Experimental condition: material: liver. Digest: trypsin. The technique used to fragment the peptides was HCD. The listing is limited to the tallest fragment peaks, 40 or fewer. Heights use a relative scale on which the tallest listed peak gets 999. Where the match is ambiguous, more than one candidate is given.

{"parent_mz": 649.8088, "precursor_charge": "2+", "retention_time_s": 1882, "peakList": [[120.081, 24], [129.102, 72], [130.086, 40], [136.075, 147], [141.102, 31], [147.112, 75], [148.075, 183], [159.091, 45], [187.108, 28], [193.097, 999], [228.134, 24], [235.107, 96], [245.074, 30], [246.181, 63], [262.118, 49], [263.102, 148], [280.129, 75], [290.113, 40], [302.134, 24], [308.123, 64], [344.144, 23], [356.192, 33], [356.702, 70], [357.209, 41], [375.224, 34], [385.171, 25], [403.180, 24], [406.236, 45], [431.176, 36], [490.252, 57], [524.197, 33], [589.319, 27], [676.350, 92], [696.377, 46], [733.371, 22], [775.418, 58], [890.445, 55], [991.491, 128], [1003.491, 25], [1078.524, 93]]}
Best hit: [Carbamidomethyl]-YSTDVSVDEVK
Certainty: 0.85
Alternatives: none
Mods: carbamidomethylation on the N-terminus | Calculated mass: 1297.6038 Da | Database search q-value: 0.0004
Identified fragments: 193.097: a1+, 136.075: imm(Y), 991.491: y9+, 1078.524: y10+, 676.350: y6+, 147.112: y1+, 280.129: a2+, 129.102: y1-H2O+, 308.123: b2+, 246.181: y2+, 775.418: y7+, 490.252: y4+, 890.445: y8+, 357.209: y3-H2O+, 290.113: b2-H2O+, 130.086: y1-NH3+, 431.176: internal-SVDE, 375.224: y3+, 524.197: b4+, 187.108: internal-VS, 589.319: y5+, 302.134: internal-DVS, 403.180: internal-STDV, 344.144: internal-VDE